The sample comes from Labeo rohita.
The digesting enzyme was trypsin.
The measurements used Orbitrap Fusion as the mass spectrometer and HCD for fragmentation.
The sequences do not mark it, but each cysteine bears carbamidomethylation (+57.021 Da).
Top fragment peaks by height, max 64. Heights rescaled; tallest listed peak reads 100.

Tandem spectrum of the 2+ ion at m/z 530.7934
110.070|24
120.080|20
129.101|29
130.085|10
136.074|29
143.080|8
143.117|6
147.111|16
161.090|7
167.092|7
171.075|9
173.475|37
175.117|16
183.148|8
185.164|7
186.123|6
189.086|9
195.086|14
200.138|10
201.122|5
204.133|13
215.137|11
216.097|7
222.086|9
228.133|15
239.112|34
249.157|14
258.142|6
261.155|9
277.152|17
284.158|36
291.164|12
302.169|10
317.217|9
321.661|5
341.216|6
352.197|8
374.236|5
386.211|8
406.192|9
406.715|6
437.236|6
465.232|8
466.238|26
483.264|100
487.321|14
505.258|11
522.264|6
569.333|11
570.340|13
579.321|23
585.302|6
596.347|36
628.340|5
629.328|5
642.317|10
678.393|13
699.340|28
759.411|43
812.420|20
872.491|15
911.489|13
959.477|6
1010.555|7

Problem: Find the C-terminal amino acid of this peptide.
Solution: R, arginine.

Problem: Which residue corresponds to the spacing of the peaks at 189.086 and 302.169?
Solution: A residue mass of 113.084, that of leucine or isoleucine (L/I), matches the observed gap of 113.083.

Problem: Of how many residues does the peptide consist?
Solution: 9 residues long.

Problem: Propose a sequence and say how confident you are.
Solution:
  STLYLPPNR | 0.99

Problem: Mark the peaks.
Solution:
* 483.264 = y4
* 759.411 = y6
* 596.347 = y5
* 284.158 = b3-18
* 136.074 = imm(Y)
* 466.238 = y4-17
* 579.321 = y5-17
* 175.117 = y1
* 872.491 = y7
* 302.169 = b3
* 189.086 = b2
* 171.075 = b2-18
* 386.211 = y3
* 465.232 = b4
* 161.090 = a2
* 437.236 = a4

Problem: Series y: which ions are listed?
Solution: y1, y3, y4, y5, y6 and y7.